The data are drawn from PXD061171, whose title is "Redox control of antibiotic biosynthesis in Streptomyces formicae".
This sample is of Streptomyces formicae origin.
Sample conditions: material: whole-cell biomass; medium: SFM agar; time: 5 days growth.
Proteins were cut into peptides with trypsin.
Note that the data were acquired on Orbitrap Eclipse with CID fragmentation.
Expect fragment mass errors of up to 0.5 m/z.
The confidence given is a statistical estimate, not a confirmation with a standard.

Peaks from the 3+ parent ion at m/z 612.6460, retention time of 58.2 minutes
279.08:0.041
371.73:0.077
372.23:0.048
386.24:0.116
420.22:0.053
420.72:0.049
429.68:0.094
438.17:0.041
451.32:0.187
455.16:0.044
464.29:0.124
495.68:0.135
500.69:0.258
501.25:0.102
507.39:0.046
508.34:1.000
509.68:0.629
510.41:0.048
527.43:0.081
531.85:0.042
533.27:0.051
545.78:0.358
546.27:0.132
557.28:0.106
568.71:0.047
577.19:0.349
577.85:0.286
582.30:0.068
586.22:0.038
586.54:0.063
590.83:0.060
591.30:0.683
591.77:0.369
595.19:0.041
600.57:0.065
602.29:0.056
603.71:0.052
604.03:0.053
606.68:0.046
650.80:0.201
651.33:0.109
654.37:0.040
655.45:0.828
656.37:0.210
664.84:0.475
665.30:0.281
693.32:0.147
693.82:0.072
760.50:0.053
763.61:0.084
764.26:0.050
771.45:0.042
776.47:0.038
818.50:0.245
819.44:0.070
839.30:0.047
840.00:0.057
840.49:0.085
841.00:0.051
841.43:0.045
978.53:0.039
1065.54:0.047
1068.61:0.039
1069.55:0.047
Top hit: (tmtpro)-N(deam)HVDSC(cam)YFGK(tmtpro)
Confidence: 99%
Lower-ranked matches: none
Formula: C69[13C]14H124N16[15N]4O24S
Monoisotopic mass: 1834.9169 Da
Share of listed intensity explained: 48%
Bonds covered: 9 of 9
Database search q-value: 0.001
Source protein: Tellurium resistance protein TerD (KY5_1814, A0A291Q5E9)
Location: 283-292
Order taken from the database: none
Explained peaks: 386.24 b4(2+), 420.22 b1, 429.68 b5(2+), 451.32 y1, 500.69 b6-18(2+), 508.34 y2, 509.68 b6(2+), 533.27 y6(2+), 557.28 b2, 590.83 y7(2+), 655.45 y3, 664.84 b8(2+), 693.32 b9(2+), 771.45 b4, 818.50 y4, 819.44 y4 M+1, 840.49 b5-18, 978.53 y5, 1065.54 y6